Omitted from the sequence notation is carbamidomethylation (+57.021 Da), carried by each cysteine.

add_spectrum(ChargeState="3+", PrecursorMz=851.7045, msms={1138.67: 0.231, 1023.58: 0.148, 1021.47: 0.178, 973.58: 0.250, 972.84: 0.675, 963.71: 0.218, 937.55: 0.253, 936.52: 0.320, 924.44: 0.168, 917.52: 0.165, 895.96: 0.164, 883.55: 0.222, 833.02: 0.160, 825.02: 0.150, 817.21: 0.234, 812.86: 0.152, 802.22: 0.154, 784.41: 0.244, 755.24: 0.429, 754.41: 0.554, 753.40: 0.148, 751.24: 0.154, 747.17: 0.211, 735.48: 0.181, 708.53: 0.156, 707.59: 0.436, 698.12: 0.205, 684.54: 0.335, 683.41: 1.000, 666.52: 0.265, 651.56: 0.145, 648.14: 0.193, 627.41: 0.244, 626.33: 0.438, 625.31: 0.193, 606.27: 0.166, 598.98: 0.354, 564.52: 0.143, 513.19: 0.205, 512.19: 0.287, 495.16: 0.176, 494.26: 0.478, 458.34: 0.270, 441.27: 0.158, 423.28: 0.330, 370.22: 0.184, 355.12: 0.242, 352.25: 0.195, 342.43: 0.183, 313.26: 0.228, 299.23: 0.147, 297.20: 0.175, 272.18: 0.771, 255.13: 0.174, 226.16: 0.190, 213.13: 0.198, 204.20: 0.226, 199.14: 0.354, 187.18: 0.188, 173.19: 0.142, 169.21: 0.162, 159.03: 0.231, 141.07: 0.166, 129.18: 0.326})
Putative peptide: GAASGPAPGPGPAEEAGS[Phospho]EEAGPAGEPR [confident]
PTMs: phosphorylation on S18
Mass error: +3.9 ppm
Share of listed intensity explained: 43%
Cleavages seen: 12 of 27
Protein: Potassium/sodium hyperpolarization-activated cyclic nucleotide-gated channel 2 (HCN2, Q9UL51)
Protein's organism: Homo sapiens
Neutral mass: 2552.092 Da
Stretches of unproven order: G1-A2, A3-P6, G9-P10, G11-P12, A13-E19, P23-A24, G25-E26, P27-R28
Peak assignments:
m/z 683.41: y7
m/z 272.18: y2
m/z 972.84: y20^2+
m/z 754.41: y8
m/z 494.26: b7-18
m/z 626.33: y6
m/z 684.54: y7 isotope
m/z 423.28: b6-18
m/z 129.18: b2
m/z 512.19: b7
m/z 458.34: y4
m/z 1138.67: y12-98
m/z 883.55: y9
m/z 342.43: y7^2+
m/z 1021.47: y21^2+
m/z 495.16: b7-18 isotope
m/z 255.13: y2-17
m/z 917.52: b12
m/z 895.96: y18^2+
m/z 441.27: b6

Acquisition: Material from Homo sapiens was analysed. Mass spectrometer used: Orbitrap Fusion Lumos. The fragment scans are low resolution (about ±0.5 m/z).